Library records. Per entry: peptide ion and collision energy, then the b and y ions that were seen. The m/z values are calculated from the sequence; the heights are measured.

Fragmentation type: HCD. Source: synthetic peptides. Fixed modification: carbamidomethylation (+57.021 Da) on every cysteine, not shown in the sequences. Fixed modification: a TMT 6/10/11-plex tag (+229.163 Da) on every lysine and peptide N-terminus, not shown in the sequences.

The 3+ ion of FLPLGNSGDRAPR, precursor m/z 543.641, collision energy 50
175.119 30 y1
250.159 12 y4++
272.172 20 y2
343.209 21 y3
377.239 100 b1
490.323 94 b2
499.310 8 y4
521.773 1 y10++
587.375 3 b3
700.460 3 b4
757.481 2 b5
929.455 1 y9

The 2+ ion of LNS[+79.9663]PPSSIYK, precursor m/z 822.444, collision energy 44
343.254 100 b1
376.276 69 y1
457.297 69 b2
510.800 3 y7++
539.339 63 y2
739.455 12 y4
826.487 10 y5
923.540 24 y6
1020.593 30 y7

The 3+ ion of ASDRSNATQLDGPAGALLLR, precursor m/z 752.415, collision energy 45
175.119 79 y1
288.203 9 y2
301.207 17 b1
330.187 9 b4++
388.239 10 b2
401.287 7 y3
430.725 8 b6++
466.243 6 b7++
503.266 42 b3
514.371 8 y4
516.767 10 b8++
580.797 30 b9++
585.408 6 y5
637.339 8 b10++
659.367 7 b4
694.852 46 b11++
713.467 16 y7
723.363 50 b12++
771.889 6 b13++
807.408 10 b14++
810.520 17 y8
835.918 17 b15++
860.442 5 b6
867.541 100 y9
871.437 7 b16++
931.479 4 b7
982.568 18 y10
1032.527 6 b8
1095.652 10 y11
1160.586 7 b9
1223.711 3 y12
1324.758 3 y13
1388.697 7 b11
1445.718 3 b12

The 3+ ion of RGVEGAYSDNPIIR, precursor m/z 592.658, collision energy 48
175.119 100 y1
193.639 16 b1++
222.150 19 b2++
249.674 8 y4++
271.684 4 b3++
288.203 28 y2
336.206 43 b4++
364.716 47 b5++
400.235 34 b6++
401.287 17 y3
443.293 4 b2
481.766 18 b7++
498.340 59 y4
542.361 5 b3
582.796 65 b9++
612.383 42 y5
617.807 2 y11++
639.817 20 b10++
671.404 12 b4
727.410 9 y6
728.425 23 b5
799.462 14 b6
814.442 12 y7
962.526 2 b7
977.505 3 y8
1049.558 2 b8
1105.564 1 y10
1164.585 6 b9
1278.628 2 b10

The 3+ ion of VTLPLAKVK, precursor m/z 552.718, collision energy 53
329.239 94 b1
376.276 53 y1
430.286 100 b2
452.323 3 y4++
475.344 31 y2
508.865 1 y5++
543.370 42 b3
557.392 6 y6++
753.507 7 b5
824.544 3 b6
832.602 2 y3
903.639 3 y4
1113.776 3 y6

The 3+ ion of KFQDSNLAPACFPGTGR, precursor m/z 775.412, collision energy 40
175.119 13 y1
232.140 3 y2
294.218 4 b1++
333.188 2 y3
367.752 3 b2++
390.210 3 y4
431.781 8 b3++
481.729 2 y9++
487.262 31 y5
489.295 60 b4++
532.811 23 b5++
587.428 8 b1
589.832 100 b6++
634.331 11 y6
646.374 23 b7++
681.893 14 b8++
734.497 3 b2
765.938 1 b10++
794.361 13 y7
862.555 2 b3
865.398 16 y8
962.451 72 y9
977.582 11 b4
1033.488 19 y10
1064.614 3 b5
1075.559 1 b16++
1146.572 5 y11
1178.657 16 b6
1260.615 2 y12
1291.741 4 b7
1347.647 7 y13
1362.778 3 b8
1462.674 1 y14
1737.801 1 y16

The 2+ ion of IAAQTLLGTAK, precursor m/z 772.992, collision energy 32
343.254 80 b1
376.276 46 y1
414.291 62 b2
447.313 31 y2
485.328 51 b3
548.361 24 y3
605.382 100 y4
613.387 53 b4
714.435 50 b5
718.466 64 y5
827.519 58 b6
831.550 37 y6
932.598 46 y7
940.603 50 b7
997.624 16 b8
1060.656 29 y8
1098.672 14 b9
1131.693 34 y9
1169.709 8 b10
1202.731 59 y10

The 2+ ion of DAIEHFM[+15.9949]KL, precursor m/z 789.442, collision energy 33
345.197 64 b1
416.234 56 b2
489.360 25 y2
529.318 62 b3
617.347 17 y8++
636.395 17 y3
658.361 100 b4
723.894 38 b8++
783.464 29 y4
795.420 50 b5
920.523 32 y5
942.488 30 b6
1049.565 28 y6
1162.649 9 y7
1233.686 10 y8

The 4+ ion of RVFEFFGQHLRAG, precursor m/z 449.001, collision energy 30
147.076 1 y2
193.639 4 b1++
277.164 56 y5++
303.178 25 y3
316.708 2 b3++
341.193 1 y6++
369.704 6 y7++
381.229 28 b4++
416.262 100 y4
443.238 8 y8++
454.763 57 b5++
459.914 7 b9+++
516.772 9 y9++
528.297 28 b6++
553.320 65 y5
556.808 66 b7++
581.294 2 y10++
620.837 75 b8++
681.379 4 y6
689.367 2 b9++
738.401 8 y7
761.451 2 b4
908.519 3 b5
1112.609 5 b7
1240.668 1 b8